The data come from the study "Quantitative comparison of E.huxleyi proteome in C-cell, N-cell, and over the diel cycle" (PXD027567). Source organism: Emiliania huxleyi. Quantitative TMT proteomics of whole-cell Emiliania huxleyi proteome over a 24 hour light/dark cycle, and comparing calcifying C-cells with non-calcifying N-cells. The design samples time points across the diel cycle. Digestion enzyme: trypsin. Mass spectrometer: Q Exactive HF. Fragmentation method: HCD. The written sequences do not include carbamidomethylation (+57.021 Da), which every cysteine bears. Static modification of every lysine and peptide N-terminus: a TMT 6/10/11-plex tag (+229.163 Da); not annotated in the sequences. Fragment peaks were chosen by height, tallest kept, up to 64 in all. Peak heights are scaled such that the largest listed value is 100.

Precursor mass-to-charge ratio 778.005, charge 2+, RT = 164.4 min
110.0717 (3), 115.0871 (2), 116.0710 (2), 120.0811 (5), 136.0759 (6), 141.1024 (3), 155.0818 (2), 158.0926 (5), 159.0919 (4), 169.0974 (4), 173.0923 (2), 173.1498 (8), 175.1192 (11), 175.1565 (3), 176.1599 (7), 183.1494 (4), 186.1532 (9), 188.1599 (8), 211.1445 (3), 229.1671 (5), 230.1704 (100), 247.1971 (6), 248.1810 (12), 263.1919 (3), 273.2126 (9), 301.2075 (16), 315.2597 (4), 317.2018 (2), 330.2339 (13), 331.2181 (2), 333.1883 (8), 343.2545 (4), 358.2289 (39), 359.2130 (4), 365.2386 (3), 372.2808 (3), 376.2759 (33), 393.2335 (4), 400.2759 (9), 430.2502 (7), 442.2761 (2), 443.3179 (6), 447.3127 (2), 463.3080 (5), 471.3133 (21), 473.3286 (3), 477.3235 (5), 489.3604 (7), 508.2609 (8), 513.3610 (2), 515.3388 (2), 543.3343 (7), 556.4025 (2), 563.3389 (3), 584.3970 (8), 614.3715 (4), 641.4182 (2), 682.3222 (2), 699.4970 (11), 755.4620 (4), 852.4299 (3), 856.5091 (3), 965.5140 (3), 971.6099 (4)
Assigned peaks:
| m/z | ion |
|---|---|
| 376.2759 | y1+ |
| 489.3604 | y2+ |
| 699.4970 | y4+ |
| 971.6099 | y7+ |
| 358.2289 | b1+ |
| 471.3133 | b2+ |
| 584.3970 | b3+ |
| 641.4182 | b4+ |
| 755.4620 | b5+ |
| 856.5091 | b6+ |
| 330.2339 | a1+ |
| 443.3179 | a2+ |
| 556.4025 | a3+ |
| 230.1704 | whole tag |
Top candidate: QLIGNTPLLK - 0.99
Mods: only the fixed ones
Monoisotopic mass: 1553.9911 Da
Explained intensity: 51%
Cleavages seen: 8 of 9
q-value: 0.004
Measured neutral mass: 1553.995 Da
Specificity: one end was not made by the enzyme